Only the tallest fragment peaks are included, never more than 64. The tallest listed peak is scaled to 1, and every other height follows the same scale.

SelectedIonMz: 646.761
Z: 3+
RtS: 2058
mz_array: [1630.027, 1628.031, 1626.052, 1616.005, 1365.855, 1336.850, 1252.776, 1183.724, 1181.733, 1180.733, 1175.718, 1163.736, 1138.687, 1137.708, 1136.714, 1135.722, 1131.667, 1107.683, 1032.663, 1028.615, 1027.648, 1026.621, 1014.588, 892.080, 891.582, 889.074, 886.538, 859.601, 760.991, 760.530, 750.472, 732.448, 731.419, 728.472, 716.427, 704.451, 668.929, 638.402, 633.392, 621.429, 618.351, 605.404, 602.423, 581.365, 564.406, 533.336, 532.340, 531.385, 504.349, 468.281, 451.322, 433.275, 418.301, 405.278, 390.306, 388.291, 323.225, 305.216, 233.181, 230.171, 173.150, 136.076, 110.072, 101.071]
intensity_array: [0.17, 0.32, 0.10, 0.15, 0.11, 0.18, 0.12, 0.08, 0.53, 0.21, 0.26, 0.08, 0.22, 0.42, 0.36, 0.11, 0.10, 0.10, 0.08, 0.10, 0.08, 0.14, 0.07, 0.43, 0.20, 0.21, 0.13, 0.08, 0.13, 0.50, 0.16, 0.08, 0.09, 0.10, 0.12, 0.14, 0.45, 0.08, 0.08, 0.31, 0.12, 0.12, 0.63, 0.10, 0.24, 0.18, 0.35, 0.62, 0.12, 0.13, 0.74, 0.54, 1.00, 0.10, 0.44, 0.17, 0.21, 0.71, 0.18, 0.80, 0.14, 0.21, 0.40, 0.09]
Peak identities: 451.322 -> y1, 564.406 -> y2, 621.429 -> y3, 750.472 -> y4, 1336.850 -> y7, 668.929 -> y7^2, 704.451 -> y8^2, 760.991 -> y9^2, 418.301 -> b1, 531.385 -> b2, 602.423 -> b3, 390.306 -> a1, 716.427 -> internal-PGK[+304.2071]E, 886.538 -> internal-PGK[+304.2071]EGI, 305.216 -> intact tag
Proposed peptide: [+304.2071]-ILAPGK[+304.2071]EGIK[+304.2071] - near certain, 99%
Formula: C71[13C]21H159N15[15N]6O22
Theoretical neutral mass: 1937.2495 Da
Bond coverage: 7 of 9
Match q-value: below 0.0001
Order taken from the database: P4-K6

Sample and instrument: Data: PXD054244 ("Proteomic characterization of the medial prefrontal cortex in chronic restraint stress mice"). The origin of the sample is Mus musculus. Experimental condition: material: medial prefrontal cortex. The peptides result from digestion with trypsin. Measured on Orbitrap Fusion Lumos.